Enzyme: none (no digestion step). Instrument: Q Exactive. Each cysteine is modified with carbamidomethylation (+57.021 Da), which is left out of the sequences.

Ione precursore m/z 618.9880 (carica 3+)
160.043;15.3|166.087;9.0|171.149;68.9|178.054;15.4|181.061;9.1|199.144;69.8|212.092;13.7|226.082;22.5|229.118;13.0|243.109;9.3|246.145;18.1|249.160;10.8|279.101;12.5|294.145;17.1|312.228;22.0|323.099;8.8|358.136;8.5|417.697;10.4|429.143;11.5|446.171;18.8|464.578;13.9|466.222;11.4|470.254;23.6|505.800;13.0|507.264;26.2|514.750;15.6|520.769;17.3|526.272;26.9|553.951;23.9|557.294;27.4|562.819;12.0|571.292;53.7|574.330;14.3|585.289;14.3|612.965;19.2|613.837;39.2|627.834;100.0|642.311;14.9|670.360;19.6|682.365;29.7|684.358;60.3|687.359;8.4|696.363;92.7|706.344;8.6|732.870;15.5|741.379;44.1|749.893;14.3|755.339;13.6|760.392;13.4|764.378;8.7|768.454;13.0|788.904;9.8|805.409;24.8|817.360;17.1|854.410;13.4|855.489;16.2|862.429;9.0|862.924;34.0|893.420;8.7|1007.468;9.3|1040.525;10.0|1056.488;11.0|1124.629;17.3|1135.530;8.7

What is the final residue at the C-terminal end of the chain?
L/I, leucine or isoleucine.

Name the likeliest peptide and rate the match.
#1 VVLYHRSPTANENQNL [confident]

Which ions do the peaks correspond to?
{"246.145": "y2", "199.144": "b2", "312.228": "b3", "768.454": "b6", "855.489": "b7", "1124.629": "b10", "562.819": "b10^2", "684.358": "b12^2", "741.379": "b13^2", "805.409": "b14^2", "862.429": "b15^2", "229.118": "y2-NH3", "732.870": "b13-NH3^2", "171.149": "a2", "358.136": "int. NEN"}

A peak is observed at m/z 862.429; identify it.
m/z: 862.429 | Ion: b15^2 | Description: the first 15 residues (VVLYHRSPTANENQN), charge 2+

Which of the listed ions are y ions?
y2.

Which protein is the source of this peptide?
DNA excision repair protein ERCC-6-like (Ercc6l, Q8BHK9, Mus musculus), residues 887 to 902.

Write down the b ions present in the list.
b2, b3, b6, b7, b10, b12, b13, b14 and b15.